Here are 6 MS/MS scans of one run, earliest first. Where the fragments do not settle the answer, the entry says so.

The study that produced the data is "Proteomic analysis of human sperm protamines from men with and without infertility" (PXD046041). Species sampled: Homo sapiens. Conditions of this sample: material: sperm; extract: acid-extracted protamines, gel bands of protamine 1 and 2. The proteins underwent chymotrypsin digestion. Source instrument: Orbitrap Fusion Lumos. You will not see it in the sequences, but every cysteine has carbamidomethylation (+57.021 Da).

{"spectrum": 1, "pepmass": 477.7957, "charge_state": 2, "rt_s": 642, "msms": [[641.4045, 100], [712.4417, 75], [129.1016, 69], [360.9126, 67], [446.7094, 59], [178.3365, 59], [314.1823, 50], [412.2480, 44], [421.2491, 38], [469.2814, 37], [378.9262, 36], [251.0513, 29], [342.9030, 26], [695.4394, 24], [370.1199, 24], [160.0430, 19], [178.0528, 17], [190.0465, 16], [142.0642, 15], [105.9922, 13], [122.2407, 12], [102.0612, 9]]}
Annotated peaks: y5 (641.4045); y6 +A (712.4417); b4 (314.1823); b7 +PRK (695.4394); b8^2 +Q (412.2480); precursor-17^2 (469.2814)
Candidate sequences:
1) GGKAPRKQL, probability 0.99
Elemental formula: C41H75N15O11 | Intensity explained: 39%

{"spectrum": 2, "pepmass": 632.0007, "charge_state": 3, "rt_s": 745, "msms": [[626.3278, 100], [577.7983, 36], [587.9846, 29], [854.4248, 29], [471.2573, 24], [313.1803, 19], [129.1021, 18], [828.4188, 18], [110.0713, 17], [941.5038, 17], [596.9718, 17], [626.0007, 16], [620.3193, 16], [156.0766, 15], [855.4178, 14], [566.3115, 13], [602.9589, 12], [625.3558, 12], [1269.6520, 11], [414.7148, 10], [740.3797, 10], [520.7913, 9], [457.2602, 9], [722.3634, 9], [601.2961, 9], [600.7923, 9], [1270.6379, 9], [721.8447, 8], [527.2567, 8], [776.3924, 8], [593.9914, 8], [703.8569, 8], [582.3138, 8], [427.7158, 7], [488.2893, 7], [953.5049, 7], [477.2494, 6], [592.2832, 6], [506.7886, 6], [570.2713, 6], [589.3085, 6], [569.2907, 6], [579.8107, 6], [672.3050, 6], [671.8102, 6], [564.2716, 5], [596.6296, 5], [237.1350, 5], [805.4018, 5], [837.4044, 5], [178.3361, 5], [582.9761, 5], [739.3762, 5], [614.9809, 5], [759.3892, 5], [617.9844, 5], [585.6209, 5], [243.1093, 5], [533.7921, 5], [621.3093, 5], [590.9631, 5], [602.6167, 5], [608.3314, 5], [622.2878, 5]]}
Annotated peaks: y5 (625.3558); y5^2 (313.1803); y6 +D (740.3797); y7 +N (854.4248); y7^2 (427.7158); y8^2 +V (477.2494); y9^2 +L (533.7921); y14^2 (805.4018); b7 (828.4188); b7^2 (414.7148); b8 +L (941.5038); b8^2 (471.2573); b9^2 +V (520.7913); b11 +ND (1269.6520); b12^2 +H (703.8569); b13^2 +A (739.3762); y5-17 (608.3314); y6-18 (722.3634); y7-17 (837.4044); y10-18^2 (589.3085); precursor-18^3 (626.0007); precursor-17^3 (626.3278); imm(H) (110.0713)
Candidate sequences:
1) KRTSPEELVNDHARKN, probability 0.99
Elemental formula: C78H132N28O27 | Intensity explained: 49% | Organism: Homo sapiens

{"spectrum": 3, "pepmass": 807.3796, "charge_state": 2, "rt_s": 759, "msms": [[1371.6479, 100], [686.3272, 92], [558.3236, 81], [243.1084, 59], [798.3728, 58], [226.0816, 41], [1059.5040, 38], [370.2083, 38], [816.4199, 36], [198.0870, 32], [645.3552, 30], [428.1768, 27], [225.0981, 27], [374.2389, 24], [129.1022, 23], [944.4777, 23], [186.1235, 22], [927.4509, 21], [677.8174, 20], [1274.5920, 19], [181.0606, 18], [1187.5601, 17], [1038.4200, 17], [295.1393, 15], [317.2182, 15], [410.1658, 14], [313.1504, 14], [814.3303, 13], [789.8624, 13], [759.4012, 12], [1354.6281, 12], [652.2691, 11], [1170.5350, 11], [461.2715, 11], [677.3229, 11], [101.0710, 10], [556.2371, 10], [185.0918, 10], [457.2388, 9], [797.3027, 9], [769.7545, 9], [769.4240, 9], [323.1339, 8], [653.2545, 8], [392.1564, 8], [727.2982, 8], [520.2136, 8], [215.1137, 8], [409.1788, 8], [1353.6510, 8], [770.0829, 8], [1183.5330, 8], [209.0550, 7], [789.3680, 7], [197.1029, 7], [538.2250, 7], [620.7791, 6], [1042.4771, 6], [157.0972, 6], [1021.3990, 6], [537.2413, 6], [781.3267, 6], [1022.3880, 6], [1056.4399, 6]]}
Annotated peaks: y3 +KGL (317.2182); y4 +G (374.2389); y5 +S (461.2715); y6 +P (558.3236); y7 +S (645.3552); y8 +N (759.4012); y9 +G (816.4199); y10 +Q (944.4777); y11 +D (1059.5040); y12 +Q (1187.5601); y13 +S (1274.5920); y14 +P (1371.6479); y14^2 (686.3272); b2 +QN (243.1084); b10 (1056.4399); y10-17 (927.4509); y11-17 (1042.4771); y12-17 (1170.5350); y14-17 (1354.6281); y14-18^2 (677.3229); y14-17^2 (677.8174); b2-18 (225.0981); b2-17 (226.0816); b3-17 (323.1339); b4-18 (409.1788); b4-17 (410.1658); b5-18 (537.2413); b5-17 (538.2250); b6-18 (652.2691); b6-17 (653.2545); b10-18 (1038.4200); a1 (101.0710); a2 (215.1137); precursor-18^2 (798.3728); internal PS-28 (157.0972); internal PS (185.0918); internal GK (186.1235); internal PSQ-18 (295.1393); internal PSQ (313.1504); internal PSGK (370.2083); internal PSQD (428.1768); internal PSQDQ (556.2371)
Candidate sequences:
1) QNPSQDQGNSPSGKGL, probability 0.50
2) QNPSQDQGNSPSGKGI, probability 0.50
I/L variants: identical fragment masses.

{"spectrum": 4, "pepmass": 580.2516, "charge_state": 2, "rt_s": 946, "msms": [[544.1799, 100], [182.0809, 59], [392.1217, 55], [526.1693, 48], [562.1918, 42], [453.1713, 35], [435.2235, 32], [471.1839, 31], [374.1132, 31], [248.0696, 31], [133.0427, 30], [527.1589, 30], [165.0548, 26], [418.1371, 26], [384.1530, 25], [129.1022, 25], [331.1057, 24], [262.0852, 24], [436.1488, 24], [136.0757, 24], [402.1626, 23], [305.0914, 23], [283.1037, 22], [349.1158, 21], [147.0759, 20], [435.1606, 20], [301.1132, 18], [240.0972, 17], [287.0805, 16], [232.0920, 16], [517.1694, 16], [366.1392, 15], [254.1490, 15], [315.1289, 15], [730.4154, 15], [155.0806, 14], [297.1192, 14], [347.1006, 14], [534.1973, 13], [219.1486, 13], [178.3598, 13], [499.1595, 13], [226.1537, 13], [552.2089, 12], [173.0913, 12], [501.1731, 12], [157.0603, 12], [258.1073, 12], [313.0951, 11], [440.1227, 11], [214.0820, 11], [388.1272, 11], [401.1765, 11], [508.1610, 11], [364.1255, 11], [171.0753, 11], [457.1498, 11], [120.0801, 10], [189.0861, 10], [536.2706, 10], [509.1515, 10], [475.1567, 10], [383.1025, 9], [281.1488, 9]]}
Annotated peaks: y1 +Y (182.0809); y2 +V (281.1488); y4 +PG (435.2235); y5 +T (536.2706); b2 +ST (189.0861); b3 +C (349.1158); b4 +S (436.1488); b2-18 (171.0753); b3-18 (331.1057); b4-18 (418.1371); imm(C(cam)) (133.0427); imm(Y) (136.0757)
Candidate sequences:
1) STCSTSTPGVY, probability 0.99
Elemental formula: C47H74N12O20S | Intensity explained: 21% | Organism: Bos taurus

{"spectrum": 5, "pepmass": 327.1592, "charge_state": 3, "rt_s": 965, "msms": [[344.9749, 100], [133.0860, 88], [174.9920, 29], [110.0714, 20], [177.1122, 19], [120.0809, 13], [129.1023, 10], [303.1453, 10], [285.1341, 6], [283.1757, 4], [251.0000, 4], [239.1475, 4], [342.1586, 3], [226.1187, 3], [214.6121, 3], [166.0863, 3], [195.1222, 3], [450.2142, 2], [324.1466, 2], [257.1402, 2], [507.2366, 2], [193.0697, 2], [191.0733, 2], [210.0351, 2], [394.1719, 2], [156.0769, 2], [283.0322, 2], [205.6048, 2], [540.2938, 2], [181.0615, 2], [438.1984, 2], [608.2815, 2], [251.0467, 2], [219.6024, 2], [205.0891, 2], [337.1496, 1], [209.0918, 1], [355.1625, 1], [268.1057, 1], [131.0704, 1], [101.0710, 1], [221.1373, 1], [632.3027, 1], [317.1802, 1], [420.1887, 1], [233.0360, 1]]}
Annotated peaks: y1 +F (166.0863); y2 +H (303.1453); y3 +F (450.2142); y4 +G (507.2366); y5 +T (608.2815); y2-18 (285.1341); b3-17 (355.1625); a1 (101.0710); imm(H) (110.0714); imm(F) (120.0809)
Candidate sequences:
1) QDKTGFHF, probability 0.90
Elemental formula: C45H62N12O13 | Intensity explained: 16%

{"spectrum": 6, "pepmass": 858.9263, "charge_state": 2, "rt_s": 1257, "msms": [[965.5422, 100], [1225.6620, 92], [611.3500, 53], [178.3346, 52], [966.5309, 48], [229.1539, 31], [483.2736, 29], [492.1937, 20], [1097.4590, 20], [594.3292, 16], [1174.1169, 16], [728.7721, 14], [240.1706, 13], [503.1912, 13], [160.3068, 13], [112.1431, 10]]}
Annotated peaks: y5 (611.3500); y9 (965.5422); y9^2 (483.2736); y11 +PY (1225.6620); b5 (492.1937); y5-17 (594.3292)
Candidate sequences:
1) SSTDTPYPGSLPPELR, probability 0.60
2) something unlisted, probability 0.40